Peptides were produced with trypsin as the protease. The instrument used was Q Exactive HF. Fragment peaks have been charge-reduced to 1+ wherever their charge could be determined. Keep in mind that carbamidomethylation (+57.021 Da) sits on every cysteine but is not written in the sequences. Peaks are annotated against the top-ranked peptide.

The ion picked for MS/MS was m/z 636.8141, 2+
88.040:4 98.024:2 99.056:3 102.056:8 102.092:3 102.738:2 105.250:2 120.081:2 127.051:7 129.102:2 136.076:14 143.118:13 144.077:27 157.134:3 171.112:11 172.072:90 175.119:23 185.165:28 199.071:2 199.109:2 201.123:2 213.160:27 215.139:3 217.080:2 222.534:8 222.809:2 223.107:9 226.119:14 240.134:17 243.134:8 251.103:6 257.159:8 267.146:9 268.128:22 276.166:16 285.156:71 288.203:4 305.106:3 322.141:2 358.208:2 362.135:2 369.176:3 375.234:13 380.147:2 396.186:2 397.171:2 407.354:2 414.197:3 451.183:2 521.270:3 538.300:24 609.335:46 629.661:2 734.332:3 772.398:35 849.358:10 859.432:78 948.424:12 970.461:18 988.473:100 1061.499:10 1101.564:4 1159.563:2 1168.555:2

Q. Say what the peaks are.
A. 175.119 [y1]; 288.203 [y2]; 375.234 [y3]; 538.300 [y4]; 609.335 [y5]; 772.398 [y6]; 859.432 [y7]; 988.473 [y8]; 1101.564 [y9]; 172.072 [b2]; 285.156 [b3]; 414.197 [b4]; 358.208 [y3-17]; 521.270 [y4-17]; 970.461 [y8-18]; 267.146 [b3-18]; 268.128 [b3-17]; 396.186 [b4-18]; 397.171 [b4-17]; 144.077 [a2]; 257.159 [a3]; 143.118 [GL-28 internal]; 171.112 [GL internal]; 199.071 [ES-18 internal]; 201.123 [SL internal]; 215.139 [LE-28 internal]; 217.080 [ES internal]; 223.107 [SY-28 internal]; 243.134 [LE internal]; 251.103 [SY internal]; 322.141 [SYA internal]; 362.135 [ESY-18 internal]; 380.147 [ESY internal]; 451.183 [ESYA internal]; 102.056 [immonium E]; 136.076 [immonium Y]

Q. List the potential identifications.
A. NGLESYAYSLR
Reliability: confident, 99%

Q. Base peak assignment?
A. At m/z 988.473: y8, corresponding to the last 8 residues (ESYAYSLR), charge 1+.